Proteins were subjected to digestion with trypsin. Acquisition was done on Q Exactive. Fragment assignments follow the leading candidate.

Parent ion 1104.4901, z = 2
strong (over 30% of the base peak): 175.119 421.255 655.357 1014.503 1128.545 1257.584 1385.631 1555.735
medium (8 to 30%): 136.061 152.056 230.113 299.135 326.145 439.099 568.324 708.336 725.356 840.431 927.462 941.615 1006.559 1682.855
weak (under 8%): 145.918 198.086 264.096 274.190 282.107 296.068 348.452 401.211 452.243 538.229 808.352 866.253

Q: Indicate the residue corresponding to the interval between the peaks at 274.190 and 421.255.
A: The separation is 147.065, consistent with phenylalanine (F) at residue mass 147.068.

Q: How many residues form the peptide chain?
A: Its length is 19 residues.

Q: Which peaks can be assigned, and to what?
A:
175.119 y1
230.113 b2
274.190 y2
299.135 b3-H3PO4
421.255 y3
568.324 y4
655.357 y5
725.356 b7-H3PO4
840.431 y7
927.462 y8
1014.503 y9
1128.545 y10
1257.584 y11
1385.631 y12
1555.735 y14

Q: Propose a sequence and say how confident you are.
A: TQS(+79.97)QQGLQENSSGQSFFVR (confidence 98%)